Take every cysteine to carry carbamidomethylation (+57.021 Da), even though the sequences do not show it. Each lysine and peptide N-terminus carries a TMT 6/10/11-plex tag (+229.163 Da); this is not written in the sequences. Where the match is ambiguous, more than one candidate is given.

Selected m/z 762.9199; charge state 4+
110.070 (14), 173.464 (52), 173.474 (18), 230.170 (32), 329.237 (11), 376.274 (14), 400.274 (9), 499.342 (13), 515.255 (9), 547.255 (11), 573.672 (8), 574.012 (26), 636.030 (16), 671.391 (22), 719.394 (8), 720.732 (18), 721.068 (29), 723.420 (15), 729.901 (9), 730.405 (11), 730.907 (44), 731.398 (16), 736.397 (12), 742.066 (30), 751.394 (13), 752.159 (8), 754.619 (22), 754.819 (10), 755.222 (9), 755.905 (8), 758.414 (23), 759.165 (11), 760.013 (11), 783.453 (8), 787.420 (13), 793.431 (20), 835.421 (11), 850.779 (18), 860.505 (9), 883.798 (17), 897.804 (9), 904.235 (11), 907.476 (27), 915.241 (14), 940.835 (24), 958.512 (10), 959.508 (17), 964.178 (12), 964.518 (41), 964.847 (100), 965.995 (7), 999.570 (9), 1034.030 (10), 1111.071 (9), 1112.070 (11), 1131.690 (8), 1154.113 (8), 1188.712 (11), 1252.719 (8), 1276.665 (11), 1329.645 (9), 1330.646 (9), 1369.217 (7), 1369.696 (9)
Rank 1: VAVGDAGAGSEADKGGEEKQEK (confidence 0.90)
Modified residues: only the fixed ones | Molecular formula: C118[13C]16H222N30[15N]4O45 | Calculated mass: 3047.6546 Da | Mass error: -1.4 ppm | Intensity explained: 27% | Cleavages seen: 8 of 21 | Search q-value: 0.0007 | From protein: LYR family protein (CTHT_0012300, G0S145) | Residues: 579-600 | Organism: Chaetomium thermophilum
Fragment assignments: 376.274 y1+, 860.505 y9++, 574.012 y9+++, 636.030 y11+++, 1154.113 y16++, 793.431 y17+++, 850.779 y19+++, 883.798 y20+++, 907.476 y21+++, 329.237 b1+, 400.274 b2+, 499.342 b3+, 671.391 b5+, 1329.645 b13+, 758.414 p-H2O++++, 230.170 cleaved tag, 1330.646 b13+ iso1

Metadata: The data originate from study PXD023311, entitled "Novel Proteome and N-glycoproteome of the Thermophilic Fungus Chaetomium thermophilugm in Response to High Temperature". Origin (species): Thermochaetoides thermophila. The study asks how the thermophilic fungus Chaetomium thermophilum adapts to high temperature. Mycelia grown for 3 days at the minimum, optimum and maximum growth temperatures (30, 50 and 55 °C) were compared by TMT-labelled quantitative proteomics and HILIC-enriched N-glycoproteomics. The peptides result from digestion with trypsin. Data were collected with HCD fragmentation on Q Exactive Plus.